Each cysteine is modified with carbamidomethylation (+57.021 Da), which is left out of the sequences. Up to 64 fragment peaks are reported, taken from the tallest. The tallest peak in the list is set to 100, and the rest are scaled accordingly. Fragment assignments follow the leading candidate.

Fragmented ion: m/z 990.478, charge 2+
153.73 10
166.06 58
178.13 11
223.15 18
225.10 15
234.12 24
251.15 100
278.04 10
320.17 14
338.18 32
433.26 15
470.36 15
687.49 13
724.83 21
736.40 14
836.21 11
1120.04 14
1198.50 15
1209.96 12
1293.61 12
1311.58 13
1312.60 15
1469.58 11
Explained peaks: b2 (251.15), b3 (338.18), b7 (736.40), b13++ (724.83), b3-H2O (320.17), b4-H2O (433.26), b12-H2O (1293.61), a2 (223.15), HS internal (225.10)
First choice: IHSIEGVEETDTHIVAET
Confidence in the match: 60%
Close rivals: none
Observed mass: 1978.941 Da

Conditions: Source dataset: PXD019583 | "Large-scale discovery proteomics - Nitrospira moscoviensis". In terms of species, the sample is from Nitrospira moscoviensis. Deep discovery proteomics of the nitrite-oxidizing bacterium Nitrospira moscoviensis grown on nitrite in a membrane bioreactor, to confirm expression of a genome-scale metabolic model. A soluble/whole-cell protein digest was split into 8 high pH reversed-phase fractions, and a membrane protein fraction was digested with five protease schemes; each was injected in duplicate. Conditions of this sample: run type: fraction series; strain: M-1; genome: NZ_CP011801.1; material: cells; medium: NOB mineral salts medium with nitrite; setting: membrane bioreactor, steady state; extract: soluble protein fraction, high pH reversed-phase fractionated; fraction: high pH fraction 8. The peptides come from proteins digested with trypsin. Spectrometer: Q Exactive.